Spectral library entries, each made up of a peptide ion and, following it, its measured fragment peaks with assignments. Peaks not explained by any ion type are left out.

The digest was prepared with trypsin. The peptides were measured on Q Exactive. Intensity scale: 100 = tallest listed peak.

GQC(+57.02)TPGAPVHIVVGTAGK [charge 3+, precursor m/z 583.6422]
BEGIN PEAKS
    129.066:37% internal GA
    129.102:28% y1-H2O
    130.087:11% y1-NH3
    133.043:31% imm C(cam)
    147.113:20% y1
    155.082:31% internal PG
    158.092:5% a2
    169.061:57% b2-NH3
    169.133:11% internal PV-CO
    186.088:100% b2
    186.124:7% y2-H2O
    197.129:5% internal PV
    204.134:37% y2
    226.119:32% internal PGA
    234.091:30% internal C(+57.02)T-CO
    244.075:4% internal C(+57.02)T-H2O
    262.086:14% internal C(+57.02)T
    275.172:17% y3
    323.172:5% internal PGAP
    329.091:4% b3-NH3
    334.187:6% internal PVH
    346.118:12% b3
    376.219:6% y4
    422.241:5% internal PGAPV
    433.241:21% y5
    447.272:11% internal PVHI
    532.309:15% y6
    546.339:4% internal PVHIV
    559.300:6% internal PGAPVH
    631.378:30% y7
    744.462:16% y8
    881.520:15% y9
    980.588:4% y10
    1077.642:25% y11
    1302.752:6% y14
END PEAKS
Match confidence: 99%

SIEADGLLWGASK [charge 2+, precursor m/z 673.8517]
BEGIN PEAKS
    102.055:4% imm E
    129.102:6% y1-H2O
    130.086:3% y1-NH3
    147.113:6% y1
    159.092:3% imm W
    173.092:1% internal EA-CO
    173.129:100% a2
    183.077:4% internal EA-H2O
    201.087:1% internal EA
    201.123:28% b2
    215.139:4% internal IE-CO
    234.145:5% y2
    243.134:2% internal IE
    272.176:1% internal LW-CO
    284.196:1% internal GLL
    286.140:1% internal DGL
    300.171:3% internal LW
    305.182:2% y3
    330.166:5% b3
    362.203:14% y4
    548.283:15% y5
    661.367:8% y6
    774.452:1% y7
    831.473:8% y8
    946.501:7% y9
    1017.535:8% y10
    1128.565:2% y11-H2O
    1146.578:10% y11
END PEAKS
Match confidence: 99%

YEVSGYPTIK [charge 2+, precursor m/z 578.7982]
BEGIN PEAKS
    84.045:2% imm E-H2O
    84.081:2% imm K-NH3
    86.097:6% imm L/I
    102.055:4% imm E
    129.102:5% y1-H2O
    130.086:2% y1-NH3
    136.076:100% imm Y
    147.113:4% y1
    159.113:2% internal VS-CO
    171.113:1% internal PT-CO
    181.097:5% internal PT-H2O
    187.108:3% internal VS
    199.108:3% internal PT
    242.187:1% y2-H2O
    260.197:5% y2
    265.118:60% a2
    293.113:41% b2
    294.181:5% internal PTI-H2O
    308.124:2% internal SGY
    312.192:2% internal PTI
    361.244:2% y3
    392.182:1% b3
    407.192:2% internal VSGY
    440.287:5% y4-H2O
    458.297:28% y4
    621.362:2% y5
    678.383:6% y6
    765.414:21% y7
    864.483:20% y8
    975.516:1% y9-H2O
    993.526:2% y9
END PEAKS
Match confidence: 99%

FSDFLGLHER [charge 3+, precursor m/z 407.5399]
BEGIN PEAKS
    86.097:18% imm L/I
    110.072:4% imm H
    120.081:100% imm F
    175.119:7% y1
    203.066:3% internal SD
    207.113:5% a2
    235.108:8% b2
    263.103:2% internal DF
    304.161:2% y2
    350.135:3% b3
    441.220:5% y3
    611.326:16% y5
    724.410:7% y6
    871.479:2% y7
END PEAKS
Match confidence: 99%